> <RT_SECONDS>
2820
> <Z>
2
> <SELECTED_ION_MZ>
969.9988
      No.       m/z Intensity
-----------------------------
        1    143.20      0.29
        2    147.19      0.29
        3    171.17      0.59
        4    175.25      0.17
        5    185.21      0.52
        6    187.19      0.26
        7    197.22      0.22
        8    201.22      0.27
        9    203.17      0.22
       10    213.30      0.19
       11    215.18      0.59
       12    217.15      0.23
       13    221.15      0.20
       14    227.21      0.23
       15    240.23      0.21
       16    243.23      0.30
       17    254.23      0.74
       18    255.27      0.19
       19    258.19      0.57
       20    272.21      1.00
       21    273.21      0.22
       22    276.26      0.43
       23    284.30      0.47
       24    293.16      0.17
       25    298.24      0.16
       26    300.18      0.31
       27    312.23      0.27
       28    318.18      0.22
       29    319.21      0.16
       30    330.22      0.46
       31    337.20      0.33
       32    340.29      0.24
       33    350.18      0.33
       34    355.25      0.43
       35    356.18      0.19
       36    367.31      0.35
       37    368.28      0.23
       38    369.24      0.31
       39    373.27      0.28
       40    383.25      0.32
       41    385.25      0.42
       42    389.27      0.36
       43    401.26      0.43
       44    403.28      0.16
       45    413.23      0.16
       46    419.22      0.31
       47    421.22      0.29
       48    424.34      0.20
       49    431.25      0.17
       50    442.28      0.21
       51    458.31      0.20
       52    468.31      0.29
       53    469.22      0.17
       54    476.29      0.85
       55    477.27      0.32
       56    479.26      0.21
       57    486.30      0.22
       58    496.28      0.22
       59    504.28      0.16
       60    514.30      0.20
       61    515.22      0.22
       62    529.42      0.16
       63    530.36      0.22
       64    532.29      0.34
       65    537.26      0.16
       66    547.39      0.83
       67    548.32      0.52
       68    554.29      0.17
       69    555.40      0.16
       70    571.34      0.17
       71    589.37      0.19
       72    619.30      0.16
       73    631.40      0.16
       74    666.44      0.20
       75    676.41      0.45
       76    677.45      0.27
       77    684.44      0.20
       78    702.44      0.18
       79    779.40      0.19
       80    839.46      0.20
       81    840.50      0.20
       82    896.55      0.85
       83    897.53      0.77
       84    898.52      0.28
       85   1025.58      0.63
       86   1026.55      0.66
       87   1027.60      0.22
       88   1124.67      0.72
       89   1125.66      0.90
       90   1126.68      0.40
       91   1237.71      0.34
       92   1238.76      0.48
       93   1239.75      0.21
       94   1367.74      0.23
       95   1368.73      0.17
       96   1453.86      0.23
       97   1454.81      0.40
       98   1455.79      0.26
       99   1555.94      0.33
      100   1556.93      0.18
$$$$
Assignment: LGITTSEIVEGYEASLEK (confidence 99%)
PTMs: none
Theoretical neutral mass: 1937.9834 Da
Explained intensity: 31%
Cleavages seen: 15 of 17
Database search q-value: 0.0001
Source protein: T-complex protein 1 subunit theta (551436, A0A7M7RAP2)
Location: 121-138
Species: Apis mellifera
Fragment ions:
- 896.55: y8+
- 476.29: y4+
- 547.39: y5+
- 1124.67: y10+
- 1025.58: y9+
- 171.17: b2+
- 284.30: b3+
- 676.41: y6+
- 276.26: y2+
- 385.25: b4+
- 389.27: y3+
- 367.31: b4-H2O+
- 1237.71: y11+
- 477.27: y4+ isotope
- 468.31: b5-H2O+
- 143.20: a2+
- 147.19: y1+
- 1453.86: y13+
- 530.36: y5-NH3+
- 486.30: b5+
- 458.31: y4-H2O+ or a5+
- 684.44: b7-H2O+
- 839.46: y7+
- 702.44: b7+
- 529.42: y5-H2O+

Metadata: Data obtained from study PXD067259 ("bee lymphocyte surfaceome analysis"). Species: Apis mellifera. Experimental condition: material: hemocytes; extract: cell-surface tryptic shaving peptides. For digestion, trypsin was used. Recorded with HCD fragmentation (instrument: Orbitrap Exploris 240). Expect fragment mass errors of up to 0.5 m/z.